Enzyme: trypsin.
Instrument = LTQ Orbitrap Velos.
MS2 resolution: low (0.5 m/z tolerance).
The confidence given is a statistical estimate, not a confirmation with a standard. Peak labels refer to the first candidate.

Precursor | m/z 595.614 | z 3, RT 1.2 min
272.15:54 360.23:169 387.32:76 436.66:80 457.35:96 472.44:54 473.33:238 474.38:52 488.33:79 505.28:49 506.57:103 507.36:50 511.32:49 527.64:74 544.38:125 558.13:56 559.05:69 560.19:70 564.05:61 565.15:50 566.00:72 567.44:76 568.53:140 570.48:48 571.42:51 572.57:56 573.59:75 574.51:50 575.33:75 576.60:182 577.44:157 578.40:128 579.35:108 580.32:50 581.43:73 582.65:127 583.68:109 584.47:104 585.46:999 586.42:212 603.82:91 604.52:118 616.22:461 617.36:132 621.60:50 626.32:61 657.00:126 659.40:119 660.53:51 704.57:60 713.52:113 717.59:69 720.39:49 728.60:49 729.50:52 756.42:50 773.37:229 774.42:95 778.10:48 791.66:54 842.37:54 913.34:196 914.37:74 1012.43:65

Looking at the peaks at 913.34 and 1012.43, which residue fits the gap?
The distance between the peaks is 99.09, which fits the residue mass of valine (V), 99.07.

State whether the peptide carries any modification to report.
None.

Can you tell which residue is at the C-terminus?
Arginine, R.

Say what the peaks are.
360.23 = y3; 387.32 = y7^2; 436.66 = y8^2; 457.35 = b7^2; 472.44 = y9^2; 473.33 = y4; 474.38 = y4 isotope; 488.33 = b3; 544.38 = y5; 585.46 = y11^2; 616.22 = b4; 617.36 = b4 isotope; 657.00 = b11^2; 659.40 = y6; 660.53 = y6 isotope; 713.52 = b12^2; 756.42 = y7-NH3; 773.37 = y7; 774.42 = y7 isotope; 842.37 = b6; 913.34 = b7; 914.37 = b7 isotope; 1012.43 = b8

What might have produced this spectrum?
WDWQPEAVNDALNAR, 99%

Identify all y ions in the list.
y3, y4, y5, y6, y7, y8, y9 and y11.

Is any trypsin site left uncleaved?
None were missed.

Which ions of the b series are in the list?
b3, b4, b6, b7, b8, b11 and b12.

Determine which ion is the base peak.
The ion y11^2 accounts for m/z 585.46: the last 11 residues (PEAVNDALNAR), charge 2+.